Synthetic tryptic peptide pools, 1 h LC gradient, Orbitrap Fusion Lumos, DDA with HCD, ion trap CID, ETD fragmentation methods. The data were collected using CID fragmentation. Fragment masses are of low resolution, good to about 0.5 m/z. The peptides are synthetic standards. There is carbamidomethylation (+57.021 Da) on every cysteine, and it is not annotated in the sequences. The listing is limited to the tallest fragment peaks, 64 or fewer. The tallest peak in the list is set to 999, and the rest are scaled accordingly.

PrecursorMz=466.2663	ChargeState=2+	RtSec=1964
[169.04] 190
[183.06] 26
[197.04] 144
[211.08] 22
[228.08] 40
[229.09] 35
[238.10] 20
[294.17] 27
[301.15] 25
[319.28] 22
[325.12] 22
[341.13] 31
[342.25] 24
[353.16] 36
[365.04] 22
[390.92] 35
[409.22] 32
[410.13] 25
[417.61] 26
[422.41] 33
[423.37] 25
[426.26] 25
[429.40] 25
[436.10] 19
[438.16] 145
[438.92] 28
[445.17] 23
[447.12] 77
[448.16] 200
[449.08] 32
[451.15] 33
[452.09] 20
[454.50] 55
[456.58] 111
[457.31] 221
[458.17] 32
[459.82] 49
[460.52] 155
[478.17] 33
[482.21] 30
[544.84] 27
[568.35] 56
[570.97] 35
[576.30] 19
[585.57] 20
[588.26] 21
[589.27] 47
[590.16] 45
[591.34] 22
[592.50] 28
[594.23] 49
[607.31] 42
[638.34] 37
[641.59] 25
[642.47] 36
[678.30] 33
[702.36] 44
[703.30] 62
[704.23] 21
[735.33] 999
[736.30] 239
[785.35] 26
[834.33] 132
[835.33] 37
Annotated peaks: 294.17: y2 +FK, 478.17: y4 +LA, 607.31: y5 +E, 678.30: y6 +A, 735.33: y7 +G, 834.33: y8 +V, 197.04: b2 +PV, 325.12: b4 +GA, 638.34: b7 +ELA, 785.35: b8 +F, 589.27: y5-H2O, 436.10: b5-H2O, 169.04: a2, 457.31: precursor-H2O(2+), 736.30: y7 13C, 835.33: y8 13C
Sequence: PVGAELAFK [99%]
Modified residues: none
Monoisotopic mass: 930.5175 Da
Error: +0.6 ppm
Matched intensity: 53%
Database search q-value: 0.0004
Peptide ends: one end was not made by the enzyme
Order not shown by the fragments: L6-A7